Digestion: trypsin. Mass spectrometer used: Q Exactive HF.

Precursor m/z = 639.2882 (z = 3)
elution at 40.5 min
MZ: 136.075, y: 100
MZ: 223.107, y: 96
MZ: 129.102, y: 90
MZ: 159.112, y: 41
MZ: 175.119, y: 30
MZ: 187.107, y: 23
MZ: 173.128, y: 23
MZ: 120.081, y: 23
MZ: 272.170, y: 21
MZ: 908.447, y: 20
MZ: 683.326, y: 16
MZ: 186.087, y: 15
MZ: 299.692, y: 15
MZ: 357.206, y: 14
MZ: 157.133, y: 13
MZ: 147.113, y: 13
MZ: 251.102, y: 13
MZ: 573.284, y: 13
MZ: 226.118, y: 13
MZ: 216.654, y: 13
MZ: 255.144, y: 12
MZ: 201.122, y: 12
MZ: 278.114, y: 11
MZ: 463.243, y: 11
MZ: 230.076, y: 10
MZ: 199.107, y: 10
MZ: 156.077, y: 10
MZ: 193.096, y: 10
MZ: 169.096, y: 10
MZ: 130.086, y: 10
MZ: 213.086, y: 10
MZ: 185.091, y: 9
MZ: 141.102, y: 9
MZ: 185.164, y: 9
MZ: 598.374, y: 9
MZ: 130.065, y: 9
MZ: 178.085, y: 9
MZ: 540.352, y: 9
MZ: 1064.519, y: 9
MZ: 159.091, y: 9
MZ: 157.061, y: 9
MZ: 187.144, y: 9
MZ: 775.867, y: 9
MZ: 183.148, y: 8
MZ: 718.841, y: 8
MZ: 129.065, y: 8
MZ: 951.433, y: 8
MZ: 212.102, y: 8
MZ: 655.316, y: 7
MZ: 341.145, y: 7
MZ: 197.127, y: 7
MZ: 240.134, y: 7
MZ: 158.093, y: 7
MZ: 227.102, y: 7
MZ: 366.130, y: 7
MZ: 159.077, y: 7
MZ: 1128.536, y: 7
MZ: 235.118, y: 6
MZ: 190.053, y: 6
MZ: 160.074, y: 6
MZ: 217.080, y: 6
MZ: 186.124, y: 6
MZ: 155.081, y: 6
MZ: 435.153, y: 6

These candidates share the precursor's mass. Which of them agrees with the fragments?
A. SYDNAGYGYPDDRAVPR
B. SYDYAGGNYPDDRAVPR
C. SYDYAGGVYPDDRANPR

A. For the b and y ions, the match counts are 13 for A, 10 for B and 5 for C.

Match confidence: 99%
Ions assigned:
* 175.119 = y1
* 272.170 = y2
* 186.124 = y3(2+)
* 598.374 = y5
* 299.692 = y5(2+)
* 357.206 = y6(2+)
* 463.243 = y8(2+)
* 573.284 = y10(2+)
* 683.326 = y12(2+)
* 718.841 = y13(2+)
* 775.867 = y14(2+)
* 251.102 = b2
* 366.130 = b3
* 158.093 = y1-NH3
* 255.144 = y2-NH3
* 908.447 = y8-NH3
* 1128.536 = y10-NH3
* 223.107 = a2
* 129.065 = int. AG
* 185.091 = int. PD-CO
* 186.087 = int. NA
* 197.127 = int. VP
* 213.086 = int. PD
* 230.076 = int. DN
* 278.114 = int. GYG
* 136.075 = Y immonium